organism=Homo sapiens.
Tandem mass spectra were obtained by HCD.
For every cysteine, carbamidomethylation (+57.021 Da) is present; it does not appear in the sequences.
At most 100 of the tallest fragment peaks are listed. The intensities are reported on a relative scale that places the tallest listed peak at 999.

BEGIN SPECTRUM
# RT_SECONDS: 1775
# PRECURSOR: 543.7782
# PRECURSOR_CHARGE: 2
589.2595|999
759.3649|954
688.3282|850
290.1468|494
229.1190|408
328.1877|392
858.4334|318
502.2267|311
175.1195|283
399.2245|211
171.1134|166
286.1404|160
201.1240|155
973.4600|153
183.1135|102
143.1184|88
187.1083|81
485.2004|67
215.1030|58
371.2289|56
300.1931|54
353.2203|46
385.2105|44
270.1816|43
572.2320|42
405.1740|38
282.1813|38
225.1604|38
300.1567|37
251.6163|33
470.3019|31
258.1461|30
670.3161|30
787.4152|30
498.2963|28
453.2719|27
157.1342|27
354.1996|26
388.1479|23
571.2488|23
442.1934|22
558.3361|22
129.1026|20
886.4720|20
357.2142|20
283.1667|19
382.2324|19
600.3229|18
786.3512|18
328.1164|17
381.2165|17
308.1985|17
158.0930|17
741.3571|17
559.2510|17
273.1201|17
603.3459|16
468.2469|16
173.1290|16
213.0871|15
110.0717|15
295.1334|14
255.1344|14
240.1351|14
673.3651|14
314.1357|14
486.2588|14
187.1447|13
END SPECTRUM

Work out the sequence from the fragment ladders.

The precursor at m/z 543.7782 with charge 2+ has a neutral mass of 1085.542 Da.

y ladder, starting at 19.018 for water plus a proton, read from the C-terminus:
y1 175.1195: +156.1017 = R
y2 290.1468: +115.0273 = D
y3 405.1740: +115.0272 = D
y4 502.2267: +97.0527 = P
y5 589.2595: +87.0328 = S
y6 688.3282: +99.0687 = V
y7 759.3649: +71.0367 = A
y8 858.4334: +99.0685 = V
y9 973.4600: +115.0266 = D
Step from the last y ion to MH+: 113.09 = L/I

The b ions, taken from the N-terminus, build up from a proton (1.007):
b2 229.1190: +228.1117 = a gap that could be D + L/I, or E + V, or M + P
b3 328.1877: +99.0687 = V
b4 399.2245: +71.0368 = A
b5 498.2963: +99.0718 = V

The matching peptide is LDVAVSPDDR; 1085.535 Da is its calculated mass. Note that the steps do not separate L from I.

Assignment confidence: very strong
Peak annotations:
* 175.1195 = y1
* 290.1468 = y2
* 405.1740 = y3
* 502.2267 = y4
* 589.2595 = y5
* 295.1334 = y5++
* 688.3282 = y6
* 759.3649 = y7
* 858.4334 = y8
* 973.4600 = y9
* 229.1190 = b2
* 328.1877 = b3
* 399.2245 = b4
* 498.2963 = b5
* 158.0930 = y1-NH3
* 273.1201 = y2-NH3
* 388.1479 = y3-NH3
* 485.2004 = y4-NH3
* 571.2488 = y5-H2O
* 572.2320 = y5-NH3
* 670.3161 = y6-H2O
* 741.3571 = y7-H2O
* 381.2165 = b4-H2O
* 201.1240 = a2
* 300.1931 = a3
* 371.2289 = a4
* 470.3019 = a5
* 143.1184 = internal-VA-CO
* 171.1134 = internal-VA
* 187.1083 = internal-VS
* 213.0871 = internal-PD
* 215.1030 = internal-DV
* 240.1351 = internal-AVS-H2O
* 258.1461 = internal-AVS
* 270.1816 = internal-VAV
* 286.1404 = internal-DVA
* 328.1164 = internal-PDD
* 357.2142 = internal-VAVS
* 385.2105 = internal-DVAV